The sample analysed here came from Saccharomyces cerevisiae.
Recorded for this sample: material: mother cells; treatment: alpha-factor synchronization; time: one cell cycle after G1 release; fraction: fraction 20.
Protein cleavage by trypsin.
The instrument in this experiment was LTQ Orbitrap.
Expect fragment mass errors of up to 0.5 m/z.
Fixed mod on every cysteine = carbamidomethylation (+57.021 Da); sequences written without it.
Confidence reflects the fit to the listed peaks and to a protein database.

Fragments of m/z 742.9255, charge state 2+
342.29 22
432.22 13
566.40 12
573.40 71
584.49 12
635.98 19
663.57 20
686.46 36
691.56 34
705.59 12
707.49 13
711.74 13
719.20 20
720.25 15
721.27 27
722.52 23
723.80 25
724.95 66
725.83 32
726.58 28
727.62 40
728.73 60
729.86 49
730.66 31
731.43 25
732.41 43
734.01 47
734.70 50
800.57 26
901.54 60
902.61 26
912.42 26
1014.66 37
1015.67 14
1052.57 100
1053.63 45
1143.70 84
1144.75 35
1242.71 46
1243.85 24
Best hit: NKVEITNLPLSTR
Estimated confidence: near certain, 99%
Mods: none; Chemical formula: C64H113N19O21; Matched intensity: 42%; Backbone bonds with an ion: 7 of 12; Neutral mass: 1483.836 Da; Order not shown by the fragments: N1-K2, P9-R13
Identified fragments:
342.29 → b3
566.40 → b5-H2O
573.40 → y5
584.49 → b5
686.46 → y6
734.01 → precursor-H2O^2+
800.57 → y7
901.54 → y8
902.61 → y8 13C
912.42 → b8
1014.66 → y9
1015.67 → y9 13C
1143.70 → y10
1144.75 → y10 13C
1242.71 → y11
1243.85 → y11 13C